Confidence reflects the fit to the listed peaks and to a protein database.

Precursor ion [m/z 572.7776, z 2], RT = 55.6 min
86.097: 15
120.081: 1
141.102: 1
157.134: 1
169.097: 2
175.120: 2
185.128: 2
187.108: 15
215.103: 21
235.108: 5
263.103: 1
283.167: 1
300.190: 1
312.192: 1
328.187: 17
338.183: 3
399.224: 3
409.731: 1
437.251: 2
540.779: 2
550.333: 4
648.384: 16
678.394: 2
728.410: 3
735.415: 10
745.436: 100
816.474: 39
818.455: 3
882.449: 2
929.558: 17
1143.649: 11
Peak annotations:
86.097  immonium L/I
735.415  y6
235.108  a2
550.333  y4
818.455  y7-64
338.183  y2
882.449  y7
175.120  y1
437.251  y3
678.394  y5
540.779  precursor-64^2
120.081  immonium F
263.103  b2
Candidate: DFM(ox)GQIVYR [confident, 99%]
Elemental formula: C51H77N13O15S
Precursor mass error: +2.1 ppm
Explained intensity: 17%
Bonds covered: 7 of 8
Protein match: Membrane-associated transporter protein (SLC45A2, Q9UMX9)
Position in protein: 340-348
Protein's organism: Homo sapiens
Observed mass: 1143.541 Da

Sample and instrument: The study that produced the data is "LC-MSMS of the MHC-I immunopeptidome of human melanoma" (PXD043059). The material is from Homo sapiens. The sample: extract: MHC class I immunoprecipitated peptides. Digestion: none; peptides measured without protease treatment. The data come from orbitrap.